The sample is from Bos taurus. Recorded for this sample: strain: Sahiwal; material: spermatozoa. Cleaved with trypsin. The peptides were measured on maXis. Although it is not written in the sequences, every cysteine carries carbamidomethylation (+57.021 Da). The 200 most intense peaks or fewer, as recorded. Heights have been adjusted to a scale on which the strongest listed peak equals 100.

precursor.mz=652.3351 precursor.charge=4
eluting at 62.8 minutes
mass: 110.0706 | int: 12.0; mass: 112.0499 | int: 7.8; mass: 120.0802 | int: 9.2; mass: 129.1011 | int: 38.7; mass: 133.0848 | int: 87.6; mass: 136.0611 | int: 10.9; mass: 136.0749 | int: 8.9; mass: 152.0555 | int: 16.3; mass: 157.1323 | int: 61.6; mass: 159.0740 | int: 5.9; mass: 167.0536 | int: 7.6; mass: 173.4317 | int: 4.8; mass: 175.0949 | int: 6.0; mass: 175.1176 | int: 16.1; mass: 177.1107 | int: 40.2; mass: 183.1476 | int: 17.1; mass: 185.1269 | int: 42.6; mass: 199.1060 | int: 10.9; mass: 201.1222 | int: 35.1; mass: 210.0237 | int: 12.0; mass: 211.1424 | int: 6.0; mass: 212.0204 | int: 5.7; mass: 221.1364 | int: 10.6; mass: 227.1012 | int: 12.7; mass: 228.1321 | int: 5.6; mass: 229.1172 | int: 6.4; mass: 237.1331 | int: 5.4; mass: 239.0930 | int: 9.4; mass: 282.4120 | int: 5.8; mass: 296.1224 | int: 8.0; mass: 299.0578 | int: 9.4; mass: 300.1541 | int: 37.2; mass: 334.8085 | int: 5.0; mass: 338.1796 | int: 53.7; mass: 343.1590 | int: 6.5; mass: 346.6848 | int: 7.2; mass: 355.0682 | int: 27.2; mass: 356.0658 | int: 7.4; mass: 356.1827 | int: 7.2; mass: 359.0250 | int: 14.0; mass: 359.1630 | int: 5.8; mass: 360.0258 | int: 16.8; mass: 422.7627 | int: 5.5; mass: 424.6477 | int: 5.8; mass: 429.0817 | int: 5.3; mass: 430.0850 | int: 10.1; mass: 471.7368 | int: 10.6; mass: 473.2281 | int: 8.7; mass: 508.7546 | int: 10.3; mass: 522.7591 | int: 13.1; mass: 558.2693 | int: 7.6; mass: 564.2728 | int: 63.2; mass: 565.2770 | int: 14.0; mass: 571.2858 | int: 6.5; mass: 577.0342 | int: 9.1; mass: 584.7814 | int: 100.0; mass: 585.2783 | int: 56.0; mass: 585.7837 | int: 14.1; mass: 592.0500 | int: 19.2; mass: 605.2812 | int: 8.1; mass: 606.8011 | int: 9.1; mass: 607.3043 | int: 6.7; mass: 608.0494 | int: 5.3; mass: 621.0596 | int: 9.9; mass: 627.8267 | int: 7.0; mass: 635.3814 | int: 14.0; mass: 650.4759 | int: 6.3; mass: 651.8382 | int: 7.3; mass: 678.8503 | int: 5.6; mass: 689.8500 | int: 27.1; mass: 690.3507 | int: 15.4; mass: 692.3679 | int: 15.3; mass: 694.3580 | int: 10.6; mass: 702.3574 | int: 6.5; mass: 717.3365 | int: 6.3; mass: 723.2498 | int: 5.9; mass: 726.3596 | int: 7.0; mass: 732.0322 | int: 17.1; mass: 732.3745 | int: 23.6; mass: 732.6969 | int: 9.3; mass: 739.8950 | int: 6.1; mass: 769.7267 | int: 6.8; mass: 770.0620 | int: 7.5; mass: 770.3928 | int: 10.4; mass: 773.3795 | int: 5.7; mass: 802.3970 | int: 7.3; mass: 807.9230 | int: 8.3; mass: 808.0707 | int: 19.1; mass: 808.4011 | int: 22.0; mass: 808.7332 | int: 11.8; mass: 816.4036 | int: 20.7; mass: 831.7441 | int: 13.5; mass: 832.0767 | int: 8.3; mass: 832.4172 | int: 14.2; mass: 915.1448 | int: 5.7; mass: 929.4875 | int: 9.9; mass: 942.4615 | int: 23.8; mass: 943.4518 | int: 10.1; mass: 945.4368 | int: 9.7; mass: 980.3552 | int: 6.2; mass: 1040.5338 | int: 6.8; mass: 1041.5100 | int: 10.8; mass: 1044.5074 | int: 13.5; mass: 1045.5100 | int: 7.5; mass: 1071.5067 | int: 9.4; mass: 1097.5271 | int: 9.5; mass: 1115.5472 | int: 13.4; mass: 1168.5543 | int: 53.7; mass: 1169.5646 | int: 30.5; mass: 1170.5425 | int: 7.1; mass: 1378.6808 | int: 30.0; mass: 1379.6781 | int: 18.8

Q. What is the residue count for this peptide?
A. 22 residues in total.

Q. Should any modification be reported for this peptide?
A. No, nothing to report.

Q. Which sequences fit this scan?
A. IADINSQLHHVPLPESYKPEYR
Estimated confidence: 99%

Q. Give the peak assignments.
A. 110.0706 = immonium H; 136.0749 = immonium Y; 157.1323 = a2; 175.1176 = y1; 183.1476 = internal-PL-CO; 185.1269 = b2; 199.1060 = internal-PE-CO; 201.1222 = internal-DI-CO; 211.1424 = internal-PL; 227.1012 = internal-PE; 228.1321 = internal-IN; 229.1172 = internal-DI; 237.1331 = internal-HV; 300.1541 = b3; 338.1796 = y2; 343.1590 = internal-DIN; 346.6848 = y5 2+; 471.7368 = y7 2+; 564.2728 = y4; 565.2770 = y4 13C; 584.7814 = y9 2+; 585.2783 = y9 2+ 13C; 585.7837 = y9 2+ 13C2; 689.8500 = y11 2+; 690.3507 = y11 2+ 13C; 692.3679 = y5; 732.0322 = y18 3+; 769.7267 = y19 3+; 770.0620 = y19 3+ 13C; 770.3928 = y19 3+ 13C2; 807.9230 = y13 2+; 808.0707 = y20 3+; 808.4011 = y20 3+ 13C; 808.7332 = y20 3+ 13C2; 831.7441 = y21 3+; 832.0767 = y21 3+ 13C; 832.4172 = y21 3+ 13C2; 942.4615 = y7; 1040.5338 = y17 2+; 1071.5067 = y8; 1168.5543 = y9; 1169.5646 = y9 13C; 1378.6808 = y11; 1379.6781 = y11 13C

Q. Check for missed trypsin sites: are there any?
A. Zero missed sites.

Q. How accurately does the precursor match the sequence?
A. Theoretical m/z 652.3395; mass error -6.7 ppm.